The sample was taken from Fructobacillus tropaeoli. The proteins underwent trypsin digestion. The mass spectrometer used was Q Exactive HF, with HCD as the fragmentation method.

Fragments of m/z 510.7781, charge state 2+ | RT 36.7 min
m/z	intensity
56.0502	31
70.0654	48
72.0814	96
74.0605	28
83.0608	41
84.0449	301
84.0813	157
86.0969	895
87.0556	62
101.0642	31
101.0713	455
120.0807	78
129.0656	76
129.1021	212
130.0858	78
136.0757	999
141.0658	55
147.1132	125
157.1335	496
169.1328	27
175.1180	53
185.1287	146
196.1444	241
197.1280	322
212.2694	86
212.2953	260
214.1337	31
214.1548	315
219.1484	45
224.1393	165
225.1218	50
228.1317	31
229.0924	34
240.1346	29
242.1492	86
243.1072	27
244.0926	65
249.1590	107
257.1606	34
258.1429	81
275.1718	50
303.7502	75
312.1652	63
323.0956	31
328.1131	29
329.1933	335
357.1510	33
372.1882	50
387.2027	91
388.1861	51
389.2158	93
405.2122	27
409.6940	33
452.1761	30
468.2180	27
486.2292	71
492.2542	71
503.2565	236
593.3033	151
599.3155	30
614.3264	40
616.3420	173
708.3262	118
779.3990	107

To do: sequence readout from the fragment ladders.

The neutral mass of the precursor (m/z 510.7781, 2+) is 1019.542 Da.

y ladder (C-terminus first), start = water + proton (19.018):
y1 147.1132: +128.0954 = K
y2 275.1718: +128.0586 = Q
y3 389.2158: +114.0440 = N
y4 503.2565: +114.0407 = N
y5 616.3420: +113.0855 = L/I
y6 779.3990: +163.0570 = Y
The whole peptide (MH+) lies 241.15 above the last y ion, matching perhaps L/I + Q (order unknown)

b fragments, read from the N-terminus, starting with one proton (1.007):
b2 242.1492: +241.1419 = perhaps L/I + Q (order unknown)
b3 405.2122: +163.0630 = Y

Result: [241.1419]YLNNQK, incomplete where a mass is shown. L = Leu or Ile.

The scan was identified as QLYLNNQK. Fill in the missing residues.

Gap 241.1419 -> QL (241.143)
The whole peptide comes to 1019.540 Da, against 1019.542 measured.

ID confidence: high, 99%
Peaks accounted for: 147.1132 = y1, 275.1718 = y2, 389.2158 = y3, 503.2565 = y4, 616.3420 = y5, 779.3990 = y6, 242.1492 = b2, 405.2122 = b3, 129.1021 = y1-H2O, 130.0858 = y1-NH3, 257.1606 = y2-H2O, 258.1429 = y2-NH3, 372.1882 = y3-NH3, 486.2292 = y4-NH3, 599.3155 = y5-NH3, 224.1393 = b2-H2O, 225.1218 = b2-NH3, 387.2027 = b3-H2O, 388.1861 = b3-NH3, 614.3264 = b5-H2O, 101.0713 = a1, 214.1548 = a2, 229.0924 = NN internal, 243.1072 = NQ internal, 357.1510 = NNQ internal, 84.0449 = Q-NH3 immonium, 84.0813 = K-NH3 immonium, 86.0969 = L/I immonium, 87.0556 = N immonium, 136.0757 = Y immonium
Apparently also in the isolation window: ALQDTYPGR, charge 2, m/z 510.76; its peaks: 175.1180 = y1, 185.1287 = b2, 329.1933 = y3, 492.2542 = y4, 593.3033 = y5, 708.3262 = y6